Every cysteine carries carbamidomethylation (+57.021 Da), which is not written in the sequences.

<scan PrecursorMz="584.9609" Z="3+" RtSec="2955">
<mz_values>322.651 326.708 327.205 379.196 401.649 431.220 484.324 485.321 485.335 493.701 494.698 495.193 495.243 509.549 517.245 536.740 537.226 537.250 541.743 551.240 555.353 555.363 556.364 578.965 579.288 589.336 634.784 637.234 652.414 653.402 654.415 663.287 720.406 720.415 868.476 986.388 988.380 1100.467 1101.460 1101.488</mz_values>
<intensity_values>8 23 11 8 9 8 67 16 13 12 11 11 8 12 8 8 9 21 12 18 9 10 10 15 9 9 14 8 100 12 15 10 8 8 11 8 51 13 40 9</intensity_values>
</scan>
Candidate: HQHSGPLEFGELVFR
Confidence in the match: about even, 60%
Not ruled out: nothing close
Observed mass: 1751.861 Da
Fragment ions:
ion	m/z
b6++	322.651
b7++	379.196
b9++	517.245
b10-NH3++	537.250
precursor-H2O+++	578.965
precursor-NH3+++	579.288
y6	720.406

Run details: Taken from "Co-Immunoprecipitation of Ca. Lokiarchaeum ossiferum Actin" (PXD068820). In terms of species, the sample is from Candidatus Lokiarchaeum ossiferum. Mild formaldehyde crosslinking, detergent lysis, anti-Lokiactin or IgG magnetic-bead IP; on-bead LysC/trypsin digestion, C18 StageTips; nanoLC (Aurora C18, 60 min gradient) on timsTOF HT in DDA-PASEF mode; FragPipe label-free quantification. Experimental condition: material: formaldehyde-crosslinked cell lysate; treatment: IgG beads (control); extract: immunoprecipitation, on-bead digest. The peptides result from digestion with trypsin. Data were collected on timsTOF HT.